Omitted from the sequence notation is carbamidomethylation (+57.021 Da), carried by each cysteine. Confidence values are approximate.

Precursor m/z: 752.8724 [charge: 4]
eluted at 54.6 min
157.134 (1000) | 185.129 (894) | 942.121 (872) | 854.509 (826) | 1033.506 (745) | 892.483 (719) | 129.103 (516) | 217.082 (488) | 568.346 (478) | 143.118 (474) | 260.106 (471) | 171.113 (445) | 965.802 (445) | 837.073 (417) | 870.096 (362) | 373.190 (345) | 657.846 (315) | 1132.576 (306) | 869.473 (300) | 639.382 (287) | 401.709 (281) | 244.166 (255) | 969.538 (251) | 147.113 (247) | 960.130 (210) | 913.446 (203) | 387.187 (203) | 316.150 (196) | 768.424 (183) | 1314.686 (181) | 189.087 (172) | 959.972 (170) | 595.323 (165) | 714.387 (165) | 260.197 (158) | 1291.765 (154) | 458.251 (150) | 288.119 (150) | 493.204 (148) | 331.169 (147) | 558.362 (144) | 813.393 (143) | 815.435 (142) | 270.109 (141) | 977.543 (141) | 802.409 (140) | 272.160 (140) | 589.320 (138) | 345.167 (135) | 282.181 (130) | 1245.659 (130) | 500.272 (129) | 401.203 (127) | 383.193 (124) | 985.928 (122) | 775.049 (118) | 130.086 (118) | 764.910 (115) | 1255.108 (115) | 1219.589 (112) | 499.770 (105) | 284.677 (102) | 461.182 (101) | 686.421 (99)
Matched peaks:
| m/z | ion |
|---|---|
| 147.113 | y1 |
| 260.197 | y2 |
| 558.362 | y5 |
| 686.421 | y6 |
| 854.509 | y8 |
| 969.538 | y9 |
| 1314.686 | y12 |
| 657.846 | y12^2 |
| 714.387 | y13^2 |
| 764.910 | y14^2 |
| 815.435 | y15^2 |
| 959.972 | y17^2 |
| 1033.506 | y18^2 |
| 775.049 | y20^3 |
| 1219.589 | y21^2 |
| 813.393 | y21^3 |
| 1255.108 | y22^2 |
| 837.073 | y22^3 |
| 870.096 | y23^3 |
| 942.121 | y25^3 |
| 965.802 | y26^3 |
| 185.129 | b2 |
| 272.160 | b3 |
| 401.203 | b4 |
| 500.272 | b5 |
| 129.103 | y1-H2O |
| 130.086 | y1-NH3 |
| 383.193 | b4-H2O |
| 157.134 | a2 |
| 244.166 | a3 |
| 143.118 | int(VA-CO) |
| 171.113 | int(VA) |
| 189.087 | int(SE-CO) |
| 217.082 | int(SE) |
| 270.109 | int(ASE-H2O) |
| 288.119 | int(ASE) |
| 316.150 | int(SEV) |
| 387.187 | int(ASEV) |
| 461.182 | int(GCKD) |
| 595.323 | int(PAQGQL) |
What it could be:
1) IASEVADEKFCETTIGCKDPAQGQLLK (confidence 99%)
Theoretical neutral mass: 3007.4631 Da | Matched intensity: 68% | Bond coverage: 19 of 26 | Organism: Homo sapiens | Measured neutral mass: 3007.460 Da | Order taken from the database: E8-K9, C11-E12, G16-K18, P20-A21, G23-L25

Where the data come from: The sample was obtained from Homo sapiens. Fragmented using HCD.